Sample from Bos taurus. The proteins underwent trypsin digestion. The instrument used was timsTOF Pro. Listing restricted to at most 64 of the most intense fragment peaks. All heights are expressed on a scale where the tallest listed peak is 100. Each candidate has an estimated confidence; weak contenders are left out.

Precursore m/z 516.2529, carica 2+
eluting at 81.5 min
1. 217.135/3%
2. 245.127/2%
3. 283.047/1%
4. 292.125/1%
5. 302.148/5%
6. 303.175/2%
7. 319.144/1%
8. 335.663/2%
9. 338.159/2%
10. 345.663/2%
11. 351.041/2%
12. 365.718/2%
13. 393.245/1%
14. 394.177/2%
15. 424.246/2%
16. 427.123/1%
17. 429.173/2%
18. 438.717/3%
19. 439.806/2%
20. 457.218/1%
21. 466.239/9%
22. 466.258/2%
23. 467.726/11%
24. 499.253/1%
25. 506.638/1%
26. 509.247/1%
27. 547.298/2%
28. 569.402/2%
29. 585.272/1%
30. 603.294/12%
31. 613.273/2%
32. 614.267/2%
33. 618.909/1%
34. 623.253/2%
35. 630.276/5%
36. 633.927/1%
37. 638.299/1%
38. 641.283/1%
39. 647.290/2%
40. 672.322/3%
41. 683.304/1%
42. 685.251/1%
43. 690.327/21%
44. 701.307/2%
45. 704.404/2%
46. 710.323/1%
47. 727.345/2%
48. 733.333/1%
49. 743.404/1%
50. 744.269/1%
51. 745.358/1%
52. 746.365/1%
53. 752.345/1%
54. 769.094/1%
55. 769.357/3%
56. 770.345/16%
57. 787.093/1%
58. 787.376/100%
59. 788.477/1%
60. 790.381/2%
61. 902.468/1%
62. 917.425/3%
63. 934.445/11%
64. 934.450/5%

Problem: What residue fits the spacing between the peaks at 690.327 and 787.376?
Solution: The observed gap, 97.049, agrees with the residue mass of proline (P), 97.053.

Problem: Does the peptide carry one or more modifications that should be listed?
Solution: Modifications to report: none.

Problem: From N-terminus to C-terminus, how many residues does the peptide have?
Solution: Length: 8 residues.

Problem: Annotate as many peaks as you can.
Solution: 217.14 a2, 245.13 b2, 292.13 int(YQ), 302.15 y4^2, 303.18 y2, 345.66 y5^2, 466.24 y3, 467.73 y7^2, 603.29 y4, 613.27 int(PSHYQ), 672.32 y5-H2O, 690.33 y5, 769.36 y6-H2O, 770.35 y6-NH3, 787.38 y6, 917.43 y7-NH3, 934.45 y7

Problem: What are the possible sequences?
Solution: PFPSHYQR, 99%

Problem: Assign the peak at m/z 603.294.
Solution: m/z 603.294 is labelled y4, which refers to the last 4 residues (HYQR), charge 1+.

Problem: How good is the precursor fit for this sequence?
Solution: The mass error is -7.0 ppm, as the calculated m/z is 516.2565.